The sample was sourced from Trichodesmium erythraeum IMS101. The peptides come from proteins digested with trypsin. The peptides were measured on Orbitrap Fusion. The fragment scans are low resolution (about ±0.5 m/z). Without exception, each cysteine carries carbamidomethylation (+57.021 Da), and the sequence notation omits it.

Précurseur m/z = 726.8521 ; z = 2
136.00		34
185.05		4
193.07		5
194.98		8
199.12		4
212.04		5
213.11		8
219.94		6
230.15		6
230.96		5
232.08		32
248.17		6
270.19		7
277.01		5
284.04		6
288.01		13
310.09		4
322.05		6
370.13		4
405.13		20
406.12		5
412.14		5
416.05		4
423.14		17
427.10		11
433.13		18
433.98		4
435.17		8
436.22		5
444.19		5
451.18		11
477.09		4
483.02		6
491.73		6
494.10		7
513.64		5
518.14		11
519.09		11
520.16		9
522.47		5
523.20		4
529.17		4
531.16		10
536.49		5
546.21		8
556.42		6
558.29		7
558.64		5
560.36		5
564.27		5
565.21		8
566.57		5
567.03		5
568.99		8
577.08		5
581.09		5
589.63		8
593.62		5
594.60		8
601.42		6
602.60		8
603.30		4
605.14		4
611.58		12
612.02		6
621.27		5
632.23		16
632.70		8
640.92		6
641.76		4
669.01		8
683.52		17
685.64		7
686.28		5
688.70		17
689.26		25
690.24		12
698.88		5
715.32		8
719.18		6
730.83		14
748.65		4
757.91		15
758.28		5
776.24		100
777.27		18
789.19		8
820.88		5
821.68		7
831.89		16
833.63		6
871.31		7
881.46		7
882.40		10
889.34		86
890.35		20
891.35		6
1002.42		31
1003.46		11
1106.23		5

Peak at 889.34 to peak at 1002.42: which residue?
The interval measures 113.08 and matches leucine or isoleucine (L/I), residue mass 113.08.

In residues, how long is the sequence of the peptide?
The peptide is 14 residues long.

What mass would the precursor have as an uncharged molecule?
1451.690 Da, calculated as (m/z − 1.00728) × 2.

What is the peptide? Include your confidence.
{"ETGYIISGTSPDGR": "99%"}

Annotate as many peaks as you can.
Imm-Y 136.00, y2 232.08, b3 288.01, a4 423.14, y4-NH3 427.10, b4-H2O 433.13, b4-H2O iso1 433.98, y4 444.19, b4 451.18, y5 531.16, b5-H2O 546.21, b5 564.27, y6 632.23, y7 689.26, y7 iso1 690.24, y8-H2O 758.28, y8 776.24, y8 iso1 777.27, y9-H2O 871.31, y9 889.34, y9 iso1 890.35, y10 1002.42, y10 iso1 1003.46